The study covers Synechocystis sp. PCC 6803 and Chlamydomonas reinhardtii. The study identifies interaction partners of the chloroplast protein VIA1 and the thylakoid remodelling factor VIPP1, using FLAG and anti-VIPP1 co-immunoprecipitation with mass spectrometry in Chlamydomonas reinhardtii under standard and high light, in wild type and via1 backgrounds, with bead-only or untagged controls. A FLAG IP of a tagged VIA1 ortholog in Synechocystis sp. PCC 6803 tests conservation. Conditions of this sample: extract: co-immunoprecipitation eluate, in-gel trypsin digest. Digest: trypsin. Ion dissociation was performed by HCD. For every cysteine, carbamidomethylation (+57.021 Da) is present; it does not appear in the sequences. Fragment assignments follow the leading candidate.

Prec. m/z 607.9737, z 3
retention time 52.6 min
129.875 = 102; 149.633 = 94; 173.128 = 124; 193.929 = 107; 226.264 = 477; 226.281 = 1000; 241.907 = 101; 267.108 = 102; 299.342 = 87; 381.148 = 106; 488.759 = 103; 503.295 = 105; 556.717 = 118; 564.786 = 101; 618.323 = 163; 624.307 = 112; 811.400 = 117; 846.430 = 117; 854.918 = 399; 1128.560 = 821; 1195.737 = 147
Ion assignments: 503.295: y4, 618.323: y5 +D, 846.430: y7 +DL, 1128.560: y10 +PNA, 564.786: y10++, 811.400: y14++, 854.918: y15++ +S, 624.307: y11-H2O++, 173.128: a2, 267.108: int EH
Match: LSNLEHPNADLDQTVR
Estimated confidence: fairly high
Lower-ranked matches: none found
Formula: C76H124N24O28; Calculated monoisotopic mass: 1820.9017 Da; Precursor mass error: -1.3 ppm; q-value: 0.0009; Organism: Chlamydomonas reinhardtii; Stretches of unproven order: N3-H6, P7-A9, D10-L11, Q13-R16